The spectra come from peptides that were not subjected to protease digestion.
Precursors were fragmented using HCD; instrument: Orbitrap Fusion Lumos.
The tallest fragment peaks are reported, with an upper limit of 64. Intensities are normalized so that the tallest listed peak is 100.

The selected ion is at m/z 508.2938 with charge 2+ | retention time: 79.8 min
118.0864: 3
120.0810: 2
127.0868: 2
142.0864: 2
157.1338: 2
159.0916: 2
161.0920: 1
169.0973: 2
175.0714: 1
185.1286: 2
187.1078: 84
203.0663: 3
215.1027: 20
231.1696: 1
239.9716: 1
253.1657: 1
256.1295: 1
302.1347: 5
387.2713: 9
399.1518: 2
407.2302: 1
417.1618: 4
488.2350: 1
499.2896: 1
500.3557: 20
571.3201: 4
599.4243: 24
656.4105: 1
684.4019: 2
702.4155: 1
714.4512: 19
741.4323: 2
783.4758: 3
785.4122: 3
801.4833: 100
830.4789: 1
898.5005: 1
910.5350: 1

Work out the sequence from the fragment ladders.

The precursor appears at m/z 508.2938 with charge 2+; its neutral mass is 1014.573 Da.

Reading from the C-terminal end, the y series starts at water plus a proton (19.018):
y1 118.0864: +99.0686 = V
y2 231.1696: +113.0832 = L/I
y3 387.2713: +156.1017 = R
y4 500.3557: +113.0844 = L/I
y5 599.4243: +99.0686 = V
y6 714.4512: +115.0269 = D
y7 801.4833: +87.0321 = S
Last y ion to MH+: 214.10 = possibly D + V (order not shown)

Reading the b ions from the N-terminus, with a proton (1.007) as the start:
b2 215.1027: +214.0954 = possibly D + V (order not shown)
b3 302.1347: +87.0320 = S
b4 417.1618: +115.0271 = D
b? 785.4122: +368.2504 = a stretch of undetermined residues
b? 898.5005: +113.0883 = L/I
Subtract the last b ion from the whole peptide (MH+, less water): 99.07 = V

Sequence with mass gaps: [214.0954]SDVLRLV. L is written for L/I.

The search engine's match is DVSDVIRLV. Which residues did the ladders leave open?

214.0954 Da is DV, whose residues add up to 214.095.
Its calculated mass is 1014.571 Da, and the precursor gives 1014.573.

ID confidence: 99%
Identified fragments: 118.0864: y(1), 175.0714: internal SD-CO, 187.1078: a(2), 203.0663: internal SD, 215.1027: b(2), 231.1696: y(2), 302.1347: b(3), 387.2713: y(3), 399.1518: b(4)-H2O, 417.1618: b(4), 499.2896: parent-H2O²⁺, 500.3557: y(4), 599.4243: y(5), 714.4512: y(6), 783.4758: y(7)-H2O, 785.4122: b(7), 801.4833: y(7), 898.5005: b(8)